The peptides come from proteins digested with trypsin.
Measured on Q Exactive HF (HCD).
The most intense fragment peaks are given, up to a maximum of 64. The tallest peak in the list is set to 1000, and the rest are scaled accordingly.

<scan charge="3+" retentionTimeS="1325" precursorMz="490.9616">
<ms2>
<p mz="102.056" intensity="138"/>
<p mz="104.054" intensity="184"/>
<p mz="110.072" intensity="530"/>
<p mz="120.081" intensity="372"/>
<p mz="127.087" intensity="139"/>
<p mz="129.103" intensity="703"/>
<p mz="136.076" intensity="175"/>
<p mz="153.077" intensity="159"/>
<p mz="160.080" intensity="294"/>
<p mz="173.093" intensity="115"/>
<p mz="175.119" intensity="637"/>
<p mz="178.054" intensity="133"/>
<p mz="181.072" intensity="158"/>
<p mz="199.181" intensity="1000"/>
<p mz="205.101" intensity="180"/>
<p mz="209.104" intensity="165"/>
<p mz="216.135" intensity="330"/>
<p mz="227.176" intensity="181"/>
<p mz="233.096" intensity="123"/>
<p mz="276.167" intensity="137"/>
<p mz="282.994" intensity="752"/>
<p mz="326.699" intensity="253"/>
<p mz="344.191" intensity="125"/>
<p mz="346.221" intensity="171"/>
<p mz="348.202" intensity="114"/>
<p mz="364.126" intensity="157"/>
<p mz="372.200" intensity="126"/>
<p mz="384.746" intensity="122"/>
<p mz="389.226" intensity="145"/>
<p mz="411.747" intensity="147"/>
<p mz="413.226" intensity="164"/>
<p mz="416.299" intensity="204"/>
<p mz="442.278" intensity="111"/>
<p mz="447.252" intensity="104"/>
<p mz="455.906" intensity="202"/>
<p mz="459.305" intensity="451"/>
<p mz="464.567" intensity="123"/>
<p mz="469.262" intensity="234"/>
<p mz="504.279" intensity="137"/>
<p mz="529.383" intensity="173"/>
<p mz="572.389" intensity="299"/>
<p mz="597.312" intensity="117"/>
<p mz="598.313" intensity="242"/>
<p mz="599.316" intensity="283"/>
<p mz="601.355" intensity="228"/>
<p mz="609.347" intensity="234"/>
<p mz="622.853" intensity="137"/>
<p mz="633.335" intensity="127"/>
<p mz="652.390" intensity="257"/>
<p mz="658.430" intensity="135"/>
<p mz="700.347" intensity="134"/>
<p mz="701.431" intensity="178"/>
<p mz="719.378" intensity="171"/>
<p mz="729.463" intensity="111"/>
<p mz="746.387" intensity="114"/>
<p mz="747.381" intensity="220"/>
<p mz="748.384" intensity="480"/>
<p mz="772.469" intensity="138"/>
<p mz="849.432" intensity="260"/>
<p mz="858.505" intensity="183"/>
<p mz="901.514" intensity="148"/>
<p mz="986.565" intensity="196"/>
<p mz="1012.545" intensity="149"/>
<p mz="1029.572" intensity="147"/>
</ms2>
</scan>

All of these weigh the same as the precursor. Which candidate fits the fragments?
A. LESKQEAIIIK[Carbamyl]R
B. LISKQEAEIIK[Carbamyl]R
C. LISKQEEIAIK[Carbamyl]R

It's B: LISKQEAEIIK[Carbamyl]R. Matched b and y ions stand at 4 for A, 10 for B and 8 for C.

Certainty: very likely, 90%
Identified fragments:
* 175.119 = y(1)+
* 346.221 = y(2)+
* 459.305 = y(3)+
* 572.389 = y(4)+
* 701.431 = y(5)+
* 772.469 = y(6)+
* 901.514 = y(7)+
* 1029.572 = y(8)+
* 622.853 = y(10)++
* 227.176 = b(2)+
* 442.278 = y(3)-NH3+
* 1012.545 = y(8)-NH3+
* 199.181 = a(2)+
* 344.191 = SKQ internal
* 102.056 = Imm-E